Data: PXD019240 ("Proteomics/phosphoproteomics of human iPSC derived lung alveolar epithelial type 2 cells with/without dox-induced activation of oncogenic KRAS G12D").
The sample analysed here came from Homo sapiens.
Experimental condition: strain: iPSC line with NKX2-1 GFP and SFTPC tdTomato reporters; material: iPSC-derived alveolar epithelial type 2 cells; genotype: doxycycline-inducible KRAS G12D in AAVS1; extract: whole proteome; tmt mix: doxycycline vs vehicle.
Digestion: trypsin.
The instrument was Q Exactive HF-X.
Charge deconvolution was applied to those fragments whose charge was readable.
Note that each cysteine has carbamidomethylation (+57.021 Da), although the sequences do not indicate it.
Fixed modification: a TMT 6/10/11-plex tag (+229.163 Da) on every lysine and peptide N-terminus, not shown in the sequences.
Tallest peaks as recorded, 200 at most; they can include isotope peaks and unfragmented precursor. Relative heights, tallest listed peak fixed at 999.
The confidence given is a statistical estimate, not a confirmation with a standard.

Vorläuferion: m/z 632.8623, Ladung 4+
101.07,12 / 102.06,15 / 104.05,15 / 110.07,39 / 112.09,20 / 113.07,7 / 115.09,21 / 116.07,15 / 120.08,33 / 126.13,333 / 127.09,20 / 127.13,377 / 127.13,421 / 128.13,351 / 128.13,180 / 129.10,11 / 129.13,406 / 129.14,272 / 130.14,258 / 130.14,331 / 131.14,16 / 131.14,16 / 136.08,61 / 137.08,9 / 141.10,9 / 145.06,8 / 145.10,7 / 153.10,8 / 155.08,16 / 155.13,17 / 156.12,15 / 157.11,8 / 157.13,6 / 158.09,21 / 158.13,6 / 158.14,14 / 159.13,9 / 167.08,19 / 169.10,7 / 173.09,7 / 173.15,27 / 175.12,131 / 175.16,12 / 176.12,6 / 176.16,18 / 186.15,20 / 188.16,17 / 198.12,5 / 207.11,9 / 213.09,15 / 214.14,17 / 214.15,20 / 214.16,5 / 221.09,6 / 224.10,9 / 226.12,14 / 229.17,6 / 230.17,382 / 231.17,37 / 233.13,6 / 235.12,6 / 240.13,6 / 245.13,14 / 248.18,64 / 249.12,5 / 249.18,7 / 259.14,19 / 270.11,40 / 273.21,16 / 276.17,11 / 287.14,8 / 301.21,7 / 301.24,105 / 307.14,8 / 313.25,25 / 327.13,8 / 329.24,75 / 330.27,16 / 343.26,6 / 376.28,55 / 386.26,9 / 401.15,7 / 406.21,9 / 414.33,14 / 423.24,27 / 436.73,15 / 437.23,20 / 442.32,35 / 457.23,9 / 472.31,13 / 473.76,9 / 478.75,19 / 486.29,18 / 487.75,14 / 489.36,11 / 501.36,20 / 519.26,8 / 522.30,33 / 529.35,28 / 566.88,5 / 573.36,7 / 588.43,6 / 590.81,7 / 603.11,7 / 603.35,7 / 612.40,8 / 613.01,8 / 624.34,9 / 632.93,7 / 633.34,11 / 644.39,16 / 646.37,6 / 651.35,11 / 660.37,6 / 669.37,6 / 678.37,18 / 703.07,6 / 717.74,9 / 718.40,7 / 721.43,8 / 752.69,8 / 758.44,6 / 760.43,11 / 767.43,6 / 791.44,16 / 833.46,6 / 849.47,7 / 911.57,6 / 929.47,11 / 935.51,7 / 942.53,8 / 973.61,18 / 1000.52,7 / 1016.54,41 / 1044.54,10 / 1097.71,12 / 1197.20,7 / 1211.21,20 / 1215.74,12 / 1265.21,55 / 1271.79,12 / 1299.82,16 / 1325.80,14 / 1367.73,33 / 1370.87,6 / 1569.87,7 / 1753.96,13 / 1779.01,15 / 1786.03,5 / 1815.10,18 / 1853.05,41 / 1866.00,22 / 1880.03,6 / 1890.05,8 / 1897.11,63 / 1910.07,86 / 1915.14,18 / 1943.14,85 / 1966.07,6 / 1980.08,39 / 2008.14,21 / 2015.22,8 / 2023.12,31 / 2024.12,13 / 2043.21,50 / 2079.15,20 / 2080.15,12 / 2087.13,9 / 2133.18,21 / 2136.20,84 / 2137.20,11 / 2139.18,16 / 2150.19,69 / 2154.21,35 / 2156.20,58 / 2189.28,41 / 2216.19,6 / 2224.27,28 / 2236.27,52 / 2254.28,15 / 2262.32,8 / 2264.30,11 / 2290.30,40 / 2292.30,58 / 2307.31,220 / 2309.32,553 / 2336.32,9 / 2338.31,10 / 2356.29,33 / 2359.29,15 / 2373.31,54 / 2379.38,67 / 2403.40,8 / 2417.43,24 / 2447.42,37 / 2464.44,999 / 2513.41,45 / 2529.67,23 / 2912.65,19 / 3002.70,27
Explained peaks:
| m/z | ion |
|---|---|
| 175.12 | y_1 +R |
| 276.17 | y_2 +T |
| 423.24 | y_3 +F |
| 522.30 | y_4 +V |
| 651.35 | y_5 +E |
| 1367.73 | y_10 |
| 1853.05 | y_12 +QK |
| 2087.13 | y_14 +SM(+15.99) |
| 329.24 | b_1 +V |
| 442.32 | b_2 +I |
| 529.35 | b_3 +S |
| 157.11 | y_1-H2O |
| 158.09 | y_1-NH3 |
| 259.14 | y_2-NH3 |
| 406.21 | y_3-NH3 |
| 2023.12 | y_14-CH4SO |
| 2136.20 | y_15-CH4SO |
| 612.40 | b_4-CH4SO |
| 1097.71 | b_6-CH4SO |
| 1325.80 | b_9-CH4SO |
| 1943.14 | b_12-CH4SO |
| 2189.28 | b_14-CH4SO |
| 2336.32 | b_15-H2O |
| 301.24 | a_1 |
| 414.33 | a_2 |
| 501.36 | a_3 |
| 101.07 | imm. Q |
| 102.06 | imm. E |
| 104.05 | imm. M |
| 112.09 | imm. R-NH3 |
| 120.08 | imm. F |
| 230.17 | intact tag |
| 126.13 | tag reporter |
| 127.13 | tag reporter |
| 127.13 | tag reporter |
| 128.13 | tag reporter |
| 128.13 | tag reporter |
| 129.13 | tag reporter |
| 129.14 | tag reporter |
| 130.14 | tag reporter |
| 130.14 | tag reporter |
| 131.14 | tag reporter |
| 131.14 | tag reporter |
| 176.12 | y_1 isotope |
| 231.17 | intact tag isotope |
| 2024.12 | y_14-CH4SO isotope |
| 2137.20 | y_15-CH4SO isotope |
Candidate: VISM(+15.99)QKGGNMKEVFTR (0.90)
PTMs: oxidation on M4; Precursor mass error: -0.9 ppm; Explained intensity: 50%; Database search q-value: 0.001; Source protein: Creatine kinase B-type (CKB, P12277); Protein positions: 237-252; Neutral mass: 2527.420 Da